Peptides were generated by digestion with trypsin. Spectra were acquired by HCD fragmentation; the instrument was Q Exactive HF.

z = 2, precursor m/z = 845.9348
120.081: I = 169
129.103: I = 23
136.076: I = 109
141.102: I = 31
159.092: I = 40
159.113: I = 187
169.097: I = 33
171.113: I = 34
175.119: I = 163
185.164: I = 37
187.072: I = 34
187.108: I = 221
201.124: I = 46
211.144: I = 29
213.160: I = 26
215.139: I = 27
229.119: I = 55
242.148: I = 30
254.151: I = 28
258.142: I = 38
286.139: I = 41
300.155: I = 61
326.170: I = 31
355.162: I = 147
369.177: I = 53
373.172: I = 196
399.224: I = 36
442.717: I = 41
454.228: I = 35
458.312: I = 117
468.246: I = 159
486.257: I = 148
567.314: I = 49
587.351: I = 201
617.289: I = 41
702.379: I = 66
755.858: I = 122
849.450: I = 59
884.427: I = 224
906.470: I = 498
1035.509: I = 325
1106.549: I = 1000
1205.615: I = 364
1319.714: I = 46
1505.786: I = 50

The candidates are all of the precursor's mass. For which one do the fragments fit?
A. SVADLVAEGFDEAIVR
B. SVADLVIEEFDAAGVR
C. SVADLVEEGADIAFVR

It's A: SVADLVAEGFDEAIVR. Count the b and y ions that match: 13 for A, 7 for B and 7 for C.

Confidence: almost certain, 99%
Annotation:
120.081: imm. F
159.113: a2
169.097: b2-H2O
171.113: internal VA
175.119: y1
185.164: internal LV-CO
187.072: internal AD
187.108: b2
201.124: internal DL-CO
213.160: internal LV
229.119: internal DL
258.142: b3
286.139: internal VAD
300.155: internal ADL
355.162: b4-H2O
373.172: b4
399.224: internal VADL
458.312: y4
468.246: b5-H2O
486.257: b5
567.314: b6-H2O
587.351: y5
702.379: y6
849.450: y7
906.470: y8
1035.509: y9
1106.549: y10
1205.615: y11